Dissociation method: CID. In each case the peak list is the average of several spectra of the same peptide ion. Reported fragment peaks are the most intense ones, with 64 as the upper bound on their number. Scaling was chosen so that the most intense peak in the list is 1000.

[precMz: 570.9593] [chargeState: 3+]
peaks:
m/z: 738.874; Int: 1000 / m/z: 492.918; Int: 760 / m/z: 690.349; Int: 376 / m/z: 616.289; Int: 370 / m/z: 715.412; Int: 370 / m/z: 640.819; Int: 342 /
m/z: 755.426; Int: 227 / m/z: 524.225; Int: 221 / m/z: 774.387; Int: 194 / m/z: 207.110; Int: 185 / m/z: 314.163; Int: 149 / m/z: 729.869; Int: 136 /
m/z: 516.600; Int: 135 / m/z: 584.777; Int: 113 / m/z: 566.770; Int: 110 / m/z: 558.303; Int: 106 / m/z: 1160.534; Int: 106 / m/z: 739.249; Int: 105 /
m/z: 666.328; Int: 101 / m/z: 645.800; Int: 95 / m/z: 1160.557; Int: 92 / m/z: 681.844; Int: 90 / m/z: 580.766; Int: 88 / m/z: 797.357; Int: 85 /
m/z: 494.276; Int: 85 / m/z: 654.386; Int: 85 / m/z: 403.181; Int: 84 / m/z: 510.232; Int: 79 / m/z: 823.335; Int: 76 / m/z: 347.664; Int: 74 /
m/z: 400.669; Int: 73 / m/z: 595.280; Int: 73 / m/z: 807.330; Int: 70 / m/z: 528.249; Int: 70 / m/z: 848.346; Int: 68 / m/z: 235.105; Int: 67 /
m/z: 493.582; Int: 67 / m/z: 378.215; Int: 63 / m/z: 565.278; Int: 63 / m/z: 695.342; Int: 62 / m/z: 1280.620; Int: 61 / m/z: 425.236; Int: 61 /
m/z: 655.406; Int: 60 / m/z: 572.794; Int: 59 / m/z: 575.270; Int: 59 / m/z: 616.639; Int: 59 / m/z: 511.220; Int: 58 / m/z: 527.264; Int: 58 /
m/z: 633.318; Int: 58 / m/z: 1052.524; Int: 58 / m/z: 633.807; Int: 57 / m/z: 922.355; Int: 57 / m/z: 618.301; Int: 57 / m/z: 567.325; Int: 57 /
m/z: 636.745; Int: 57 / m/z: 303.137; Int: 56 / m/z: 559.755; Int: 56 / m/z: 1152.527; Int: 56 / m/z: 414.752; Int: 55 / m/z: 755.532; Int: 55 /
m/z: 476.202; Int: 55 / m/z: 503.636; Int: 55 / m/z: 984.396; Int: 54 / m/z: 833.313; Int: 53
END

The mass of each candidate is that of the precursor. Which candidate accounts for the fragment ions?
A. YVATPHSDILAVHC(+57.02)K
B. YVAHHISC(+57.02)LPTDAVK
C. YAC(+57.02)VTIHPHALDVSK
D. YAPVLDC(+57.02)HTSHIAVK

D fits best. How many b and y ions does each candidate match? 1 for A, 1 for B, 3 for C and 10 for D.

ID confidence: 99%
Explained peaks: 654.386 [y6+] | 755.426 [y7+] | 378.215 [y7++] | 1052.524 [y9+] | 1280.620 [y11+] | 640.819 [y11++] | 690.349 [y12++] | 738.874 [y13++] | 492.918 [y13+++] | 774.387 [y14++] | 516.600 [y14+++] | 235.105 [b2+] | 575.270 [y10-H2O++] | 681.844 [y12-NH3++] | 729.869 [y13-H2O++] | 207.110 [a2+] | 565.278 [precursor-NH3+++] | 425.236 [int PVLD]